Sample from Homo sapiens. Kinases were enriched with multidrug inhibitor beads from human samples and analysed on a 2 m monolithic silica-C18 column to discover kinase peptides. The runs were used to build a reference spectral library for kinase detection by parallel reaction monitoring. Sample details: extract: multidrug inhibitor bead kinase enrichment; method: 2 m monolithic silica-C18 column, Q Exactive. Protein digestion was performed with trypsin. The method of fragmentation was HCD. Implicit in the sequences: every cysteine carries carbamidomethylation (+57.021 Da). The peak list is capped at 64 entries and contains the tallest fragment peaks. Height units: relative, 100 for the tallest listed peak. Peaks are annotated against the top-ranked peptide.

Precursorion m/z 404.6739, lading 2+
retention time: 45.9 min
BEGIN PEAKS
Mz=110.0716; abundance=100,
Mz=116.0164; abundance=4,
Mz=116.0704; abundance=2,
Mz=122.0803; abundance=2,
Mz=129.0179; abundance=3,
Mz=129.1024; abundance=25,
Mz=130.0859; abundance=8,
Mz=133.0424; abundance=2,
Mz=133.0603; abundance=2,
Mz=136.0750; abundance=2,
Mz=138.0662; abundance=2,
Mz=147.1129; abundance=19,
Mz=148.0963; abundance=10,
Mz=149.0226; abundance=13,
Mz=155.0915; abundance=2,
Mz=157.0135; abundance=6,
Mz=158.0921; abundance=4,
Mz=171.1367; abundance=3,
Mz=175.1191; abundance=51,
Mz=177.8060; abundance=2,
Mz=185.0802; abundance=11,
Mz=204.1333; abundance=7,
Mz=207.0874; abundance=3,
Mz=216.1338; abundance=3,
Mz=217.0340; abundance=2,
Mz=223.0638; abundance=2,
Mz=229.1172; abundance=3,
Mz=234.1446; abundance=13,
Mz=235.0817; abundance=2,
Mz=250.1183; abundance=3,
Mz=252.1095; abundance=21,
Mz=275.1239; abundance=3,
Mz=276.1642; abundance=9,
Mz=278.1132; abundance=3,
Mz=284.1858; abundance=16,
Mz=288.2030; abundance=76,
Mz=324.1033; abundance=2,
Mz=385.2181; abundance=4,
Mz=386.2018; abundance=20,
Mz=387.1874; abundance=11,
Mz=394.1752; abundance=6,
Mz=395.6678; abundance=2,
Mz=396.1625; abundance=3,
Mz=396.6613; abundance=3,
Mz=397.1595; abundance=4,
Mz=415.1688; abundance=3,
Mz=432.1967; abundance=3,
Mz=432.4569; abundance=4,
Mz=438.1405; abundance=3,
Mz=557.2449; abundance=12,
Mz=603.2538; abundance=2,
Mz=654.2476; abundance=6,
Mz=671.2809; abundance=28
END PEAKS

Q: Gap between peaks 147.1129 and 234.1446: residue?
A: Delta = 87.0317; match: serine (S) (residue mass 87.0320).

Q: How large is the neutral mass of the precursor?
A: Applying (m/z − 1.00728) × 2 yields 807.333 Da.

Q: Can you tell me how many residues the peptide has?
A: A total of 6 residues.

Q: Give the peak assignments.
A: 147.11 y1 +K; 234.14 y2 +S; 394.18 y3 +C; 671.28 y5 +NY; 252.11 b2 +HN; 415.17 b3 +Y; 129.10 y1-H2O; 130.09 y1-NH3; 216.13 y2-H2O; 654.25 y5-NH3; 235.08 b2-NH3; 397.16 b3-H2O; 395.67 precursor-H2O^2; 396.16 precursor-NH3^2; 250.12 NY-CO internal; 278.11 NY internal; 324.10 YC internal; 438.14 NYC internal; 110.07 immonium H; 133.04 immonium C(cam); 136.08 immonium Y

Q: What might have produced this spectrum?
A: HNYCSK
Est. probability: 0.98
Also possible: -